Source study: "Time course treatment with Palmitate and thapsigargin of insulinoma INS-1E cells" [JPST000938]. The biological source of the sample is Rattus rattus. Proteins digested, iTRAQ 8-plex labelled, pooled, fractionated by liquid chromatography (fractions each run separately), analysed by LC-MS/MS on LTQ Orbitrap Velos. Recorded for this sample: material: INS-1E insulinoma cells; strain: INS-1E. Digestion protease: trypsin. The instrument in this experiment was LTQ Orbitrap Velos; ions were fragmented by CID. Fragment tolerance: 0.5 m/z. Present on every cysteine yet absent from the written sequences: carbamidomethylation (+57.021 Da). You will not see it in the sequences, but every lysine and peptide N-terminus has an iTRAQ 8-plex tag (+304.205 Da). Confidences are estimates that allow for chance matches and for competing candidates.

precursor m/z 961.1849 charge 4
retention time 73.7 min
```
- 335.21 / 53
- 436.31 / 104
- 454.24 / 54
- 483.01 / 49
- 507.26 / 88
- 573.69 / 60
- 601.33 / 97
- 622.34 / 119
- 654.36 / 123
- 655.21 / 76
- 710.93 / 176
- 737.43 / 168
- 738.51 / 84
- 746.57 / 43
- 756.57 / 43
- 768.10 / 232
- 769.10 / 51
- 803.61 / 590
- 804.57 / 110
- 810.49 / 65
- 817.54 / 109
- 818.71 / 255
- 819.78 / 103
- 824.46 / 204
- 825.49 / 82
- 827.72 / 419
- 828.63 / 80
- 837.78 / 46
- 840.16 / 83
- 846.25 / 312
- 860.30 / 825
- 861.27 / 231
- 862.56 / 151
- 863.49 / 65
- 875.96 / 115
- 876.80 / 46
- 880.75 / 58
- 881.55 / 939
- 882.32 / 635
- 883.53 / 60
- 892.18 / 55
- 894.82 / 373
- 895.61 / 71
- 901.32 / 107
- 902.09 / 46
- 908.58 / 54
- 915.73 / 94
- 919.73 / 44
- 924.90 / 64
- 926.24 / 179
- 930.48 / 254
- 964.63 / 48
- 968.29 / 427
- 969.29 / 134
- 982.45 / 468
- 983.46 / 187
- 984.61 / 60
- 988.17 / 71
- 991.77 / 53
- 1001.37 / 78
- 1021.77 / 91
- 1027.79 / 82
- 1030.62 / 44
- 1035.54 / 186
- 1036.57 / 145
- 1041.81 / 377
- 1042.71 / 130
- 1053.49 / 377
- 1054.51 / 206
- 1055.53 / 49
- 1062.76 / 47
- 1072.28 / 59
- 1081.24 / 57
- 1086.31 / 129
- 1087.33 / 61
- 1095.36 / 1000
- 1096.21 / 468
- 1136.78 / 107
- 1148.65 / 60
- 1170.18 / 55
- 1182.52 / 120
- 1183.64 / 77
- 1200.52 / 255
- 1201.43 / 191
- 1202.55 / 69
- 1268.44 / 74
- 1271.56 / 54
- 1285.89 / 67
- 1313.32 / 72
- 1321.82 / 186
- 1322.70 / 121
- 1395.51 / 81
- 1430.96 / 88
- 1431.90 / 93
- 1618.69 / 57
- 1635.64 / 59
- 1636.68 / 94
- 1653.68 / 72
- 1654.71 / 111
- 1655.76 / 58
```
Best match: no peptide assigned